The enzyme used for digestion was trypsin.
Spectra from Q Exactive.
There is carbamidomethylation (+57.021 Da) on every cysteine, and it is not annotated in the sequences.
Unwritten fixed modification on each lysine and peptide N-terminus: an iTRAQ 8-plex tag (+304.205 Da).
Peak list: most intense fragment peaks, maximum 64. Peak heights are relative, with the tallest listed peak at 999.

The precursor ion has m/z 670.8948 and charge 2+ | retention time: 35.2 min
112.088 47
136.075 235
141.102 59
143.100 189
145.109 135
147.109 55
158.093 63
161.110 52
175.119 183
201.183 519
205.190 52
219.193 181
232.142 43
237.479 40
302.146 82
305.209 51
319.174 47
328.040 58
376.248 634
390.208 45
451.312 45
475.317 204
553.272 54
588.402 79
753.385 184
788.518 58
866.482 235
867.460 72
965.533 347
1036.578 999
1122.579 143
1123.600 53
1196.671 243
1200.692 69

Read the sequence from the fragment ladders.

The precursor m/z of 670.8948 at charge 2+ translates to a neutral mass of 1339.775 Da.

Beginning at water plus a proton (19.018), read the y ions from the C-terminus:
y1 175.119: +156.101 = R
y2 232.142: +57.023 = G
y3 319.174: +87.032 = S
y4 390.208: +71.034 = A
y5 553.272: +163.064 = Y
y7 753.385: +200.113 = a gap that could be L/I + S, or T + V
y8 866.482: +113.097 = L/I
y9 965.533: +99.051 = V
The last y ion falls 375.25 short of MH+, which corresponds to A with the terminal +304.21

b ions, from the N-terminus, starting at a proton (1.007):
b1 376.248: +375.241 = A with the terminal +304.21
b2 475.317: +99.069 = V
b3 588.402: +113.085 = L/I
b5 788.518: +200.116 = a gap that could be L/I + S, or T + V

Combined: AVL[gap 200.116]YASGR. These steps give only the mass of each gap. L stands for leucine or isoleucine, which have the same mass.

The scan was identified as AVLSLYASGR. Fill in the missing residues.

SL weighs 200.116, for the gap of 200.116.
Calculated mass 1339.777 Da; observed 1339.775 Da.

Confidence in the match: 0.99
Ions assigned:
* 112.088 = immonium R-NH3
* 136.075 = immonium Y
* 158.093 = y1-NH3
* 175.119 = y1
* 232.142 = y2
* 302.146 = y3-NH3
* 319.174 = y3
* 376.248 = b1
* 390.208 = y4
* 475.317 = b2
* 553.272 = y5
* 588.402 = b3
* 753.385 = y7
* 788.518 = b5
* 866.482 = y8
* 965.533 = y9